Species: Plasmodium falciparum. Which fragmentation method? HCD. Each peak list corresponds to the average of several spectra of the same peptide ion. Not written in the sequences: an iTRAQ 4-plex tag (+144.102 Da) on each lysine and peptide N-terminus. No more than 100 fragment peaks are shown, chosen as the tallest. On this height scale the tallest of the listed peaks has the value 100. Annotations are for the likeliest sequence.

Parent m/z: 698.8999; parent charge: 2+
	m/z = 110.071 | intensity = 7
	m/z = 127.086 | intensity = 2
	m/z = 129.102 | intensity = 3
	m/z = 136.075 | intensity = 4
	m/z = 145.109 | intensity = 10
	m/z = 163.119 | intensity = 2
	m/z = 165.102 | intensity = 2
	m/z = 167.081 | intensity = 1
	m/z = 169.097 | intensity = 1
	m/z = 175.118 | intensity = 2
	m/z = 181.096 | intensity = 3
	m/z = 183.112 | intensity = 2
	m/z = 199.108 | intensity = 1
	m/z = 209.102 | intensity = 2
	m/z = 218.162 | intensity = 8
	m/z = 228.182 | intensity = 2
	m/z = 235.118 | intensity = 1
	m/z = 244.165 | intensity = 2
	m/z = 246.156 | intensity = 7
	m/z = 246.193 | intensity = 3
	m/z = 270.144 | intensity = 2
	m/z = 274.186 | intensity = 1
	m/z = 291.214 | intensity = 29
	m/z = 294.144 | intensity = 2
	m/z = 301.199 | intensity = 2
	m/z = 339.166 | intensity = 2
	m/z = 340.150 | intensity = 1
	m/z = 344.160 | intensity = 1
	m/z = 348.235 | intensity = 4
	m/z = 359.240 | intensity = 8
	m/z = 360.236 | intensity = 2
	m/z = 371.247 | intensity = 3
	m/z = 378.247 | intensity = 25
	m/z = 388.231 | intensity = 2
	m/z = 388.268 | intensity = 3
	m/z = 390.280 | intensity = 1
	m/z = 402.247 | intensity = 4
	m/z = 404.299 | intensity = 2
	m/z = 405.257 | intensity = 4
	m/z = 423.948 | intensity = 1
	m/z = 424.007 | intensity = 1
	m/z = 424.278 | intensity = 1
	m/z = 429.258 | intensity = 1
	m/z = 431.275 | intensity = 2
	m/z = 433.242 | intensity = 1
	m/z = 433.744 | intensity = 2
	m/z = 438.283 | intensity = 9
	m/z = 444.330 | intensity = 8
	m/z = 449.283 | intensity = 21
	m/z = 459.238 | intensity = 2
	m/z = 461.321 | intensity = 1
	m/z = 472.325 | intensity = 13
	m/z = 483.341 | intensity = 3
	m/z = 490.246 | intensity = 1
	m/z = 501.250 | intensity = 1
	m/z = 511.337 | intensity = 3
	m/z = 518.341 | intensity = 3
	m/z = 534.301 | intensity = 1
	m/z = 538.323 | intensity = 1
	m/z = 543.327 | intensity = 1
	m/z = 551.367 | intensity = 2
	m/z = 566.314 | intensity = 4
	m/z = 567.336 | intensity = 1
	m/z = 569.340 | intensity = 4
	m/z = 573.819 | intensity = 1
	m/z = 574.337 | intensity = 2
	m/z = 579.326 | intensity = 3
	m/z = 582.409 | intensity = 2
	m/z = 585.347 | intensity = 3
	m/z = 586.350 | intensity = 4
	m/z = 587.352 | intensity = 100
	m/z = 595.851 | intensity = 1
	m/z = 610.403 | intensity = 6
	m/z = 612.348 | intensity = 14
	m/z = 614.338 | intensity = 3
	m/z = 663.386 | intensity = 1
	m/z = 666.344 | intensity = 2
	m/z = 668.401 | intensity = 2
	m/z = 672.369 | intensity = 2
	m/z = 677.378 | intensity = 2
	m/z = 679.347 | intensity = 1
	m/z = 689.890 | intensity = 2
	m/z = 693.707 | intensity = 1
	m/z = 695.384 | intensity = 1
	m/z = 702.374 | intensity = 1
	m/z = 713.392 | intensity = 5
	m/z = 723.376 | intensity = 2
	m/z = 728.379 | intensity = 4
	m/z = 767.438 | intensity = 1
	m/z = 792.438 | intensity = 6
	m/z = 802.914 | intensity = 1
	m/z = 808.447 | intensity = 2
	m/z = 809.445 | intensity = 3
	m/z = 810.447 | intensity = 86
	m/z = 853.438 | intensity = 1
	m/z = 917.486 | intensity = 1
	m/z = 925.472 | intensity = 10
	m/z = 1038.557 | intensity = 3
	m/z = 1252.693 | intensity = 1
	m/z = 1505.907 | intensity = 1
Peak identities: 136.075 imm. Y, 145.109 intact tag, 181.096 internal-PT-H2O, 199.108 internal-PT, 218.162 a1+, 246.156 b1+, 274.186 y1-NH3+, 291.214 y1+, 359.240 b2+, 360.236 y2-H2O+, 378.247 y2+, 431.275 y3-H2O+, 444.330 a3+, 449.283 y3+, 472.325 b3+, 569.340 b4-H2O+, 587.352 b4+, 612.348 y4+, 689.890 prec-H2O++, 695.384 y5-H2O+, 713.392 y5+, 767.438 b6-H2O+, 792.438 y6-H2O+, 810.447 y6+, 925.472 y7+, 1038.557 y8+
Sequence: TLLDPTYASK - high
Modifications: only the fixed ones; Elemental formula: C58[13C]6H105N13[15N]2O19; Residues the ladder does not order: none